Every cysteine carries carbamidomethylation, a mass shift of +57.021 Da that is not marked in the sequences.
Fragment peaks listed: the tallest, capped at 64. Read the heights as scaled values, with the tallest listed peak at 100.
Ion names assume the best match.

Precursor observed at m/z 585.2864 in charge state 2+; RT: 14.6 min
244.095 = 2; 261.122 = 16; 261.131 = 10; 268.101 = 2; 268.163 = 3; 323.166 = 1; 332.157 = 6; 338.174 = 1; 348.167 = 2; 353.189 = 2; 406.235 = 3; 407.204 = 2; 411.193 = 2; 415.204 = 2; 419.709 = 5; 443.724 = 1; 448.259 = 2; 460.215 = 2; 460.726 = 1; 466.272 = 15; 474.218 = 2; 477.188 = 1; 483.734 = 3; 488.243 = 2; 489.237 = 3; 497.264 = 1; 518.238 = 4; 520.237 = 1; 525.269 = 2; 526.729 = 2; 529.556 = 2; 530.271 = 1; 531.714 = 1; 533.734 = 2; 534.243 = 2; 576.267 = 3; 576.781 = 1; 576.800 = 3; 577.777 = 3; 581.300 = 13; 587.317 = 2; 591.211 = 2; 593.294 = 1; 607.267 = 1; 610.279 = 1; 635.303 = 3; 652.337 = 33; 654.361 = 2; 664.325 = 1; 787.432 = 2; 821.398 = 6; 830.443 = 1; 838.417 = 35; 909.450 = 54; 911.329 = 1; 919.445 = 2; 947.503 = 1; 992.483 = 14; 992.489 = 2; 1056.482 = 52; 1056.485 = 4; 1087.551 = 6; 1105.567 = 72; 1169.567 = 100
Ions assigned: b_2 (261.122), b_3-CH4SO (268.163), b_3 (332.157), y_2 (338.174), y_6-NH3^2 (411.193), y_6^2 (419.709), y_3-H2O (448.259), y_3 (466.272), b_4 (518.238), y_8-NH3^2 (520.237), precursor-NH3^2 (576.781), y_4 (581.300), y_5-NH3 (635.303), y_5 (652.337), y_6-NH3 (821.398), y_6 (838.417), y_7 (909.450), y_8-CH4SO (992.489), y_8 (1056.485), precursor (1169.567)
Call: IM[Oxidation]AWADKYR 0.99
Mods: oxidation on M2 | Molecular formula: C53H80N14O14S | Monoisotopic mass: 1168.5699 Da | Intensity explained: 58% | Bonds covered: 7 of 8 | Precursor neutral mass: 1168.558 Da | Order not shown by the fragments: Y8-R9

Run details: Proteolytic enzyme: trypsin.